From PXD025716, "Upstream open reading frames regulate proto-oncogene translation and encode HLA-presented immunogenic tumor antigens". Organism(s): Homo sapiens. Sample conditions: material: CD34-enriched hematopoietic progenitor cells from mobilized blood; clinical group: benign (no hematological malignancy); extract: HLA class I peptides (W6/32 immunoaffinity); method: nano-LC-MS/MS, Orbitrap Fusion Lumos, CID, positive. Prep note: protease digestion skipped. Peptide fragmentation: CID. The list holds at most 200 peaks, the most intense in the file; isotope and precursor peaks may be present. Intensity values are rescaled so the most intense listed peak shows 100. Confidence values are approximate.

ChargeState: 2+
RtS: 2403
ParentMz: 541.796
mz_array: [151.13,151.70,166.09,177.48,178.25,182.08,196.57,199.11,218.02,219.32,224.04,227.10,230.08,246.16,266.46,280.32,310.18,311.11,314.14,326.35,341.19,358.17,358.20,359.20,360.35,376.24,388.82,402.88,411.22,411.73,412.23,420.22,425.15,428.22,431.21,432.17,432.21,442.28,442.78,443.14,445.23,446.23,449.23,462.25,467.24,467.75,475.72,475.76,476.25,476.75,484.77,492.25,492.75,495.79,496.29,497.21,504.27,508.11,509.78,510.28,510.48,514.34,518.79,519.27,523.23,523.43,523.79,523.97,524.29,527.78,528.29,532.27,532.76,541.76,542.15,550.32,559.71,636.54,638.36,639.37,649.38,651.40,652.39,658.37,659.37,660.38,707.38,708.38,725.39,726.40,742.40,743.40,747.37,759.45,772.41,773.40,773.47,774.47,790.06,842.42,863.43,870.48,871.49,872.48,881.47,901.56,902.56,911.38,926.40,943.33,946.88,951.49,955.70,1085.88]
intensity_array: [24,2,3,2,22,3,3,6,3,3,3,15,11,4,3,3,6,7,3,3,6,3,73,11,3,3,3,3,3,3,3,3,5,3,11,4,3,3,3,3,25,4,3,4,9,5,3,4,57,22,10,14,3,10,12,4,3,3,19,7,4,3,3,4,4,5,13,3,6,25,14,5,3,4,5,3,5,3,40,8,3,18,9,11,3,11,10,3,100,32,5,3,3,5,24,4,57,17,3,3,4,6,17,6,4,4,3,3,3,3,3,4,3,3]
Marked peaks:
m/z 358.20: y_3+
m/z 445.23: y_4+
m/z 742.40: y_7+
m/z 341.19: b_3+
m/z 428.22: b_4+
m/z 638.36: b_6+
m/z 725.39: b_7+
m/z 411.73: b_8++
m/z 951.49: b_9+
m/z 476.25: b_9++
m/z 881.47: y_8-NH3+
m/z 707.38: b_7-H2O+
m/z 467.24: b_9-H2O++
m/z 314.14: internal SPE
m/z 359.20: y_3+ 13C
m/z 412.23: b_8++ 13C
m/z 446.23: y_4+ 13C
m/z 476.75: b_9++ 13C
m/z 639.37: b_6+ 13C
m/z 708.38: b_7-H2O+ 13C
m/z 726.40: b_7+ 13C
m/z 743.40: y_7+ 13C
Peptide call: SPRSPISPEL
Estimated confidence: 0.99
Also possible: none in contention
Modified residues: none | Molecular formula: C47H79N13O16 | Theoretical neutral mass: 1081.5768 Da | Bonds covered: 6 of 9 | Source protein: KAT8 regulatory NSL complex subunit 1 (KANSL1, Q7Z3B3) | Protein's organism: Homo sapiens | Observed mass: 1081.577 Da | Order not shown by the fragments: S1-R3, P5-I6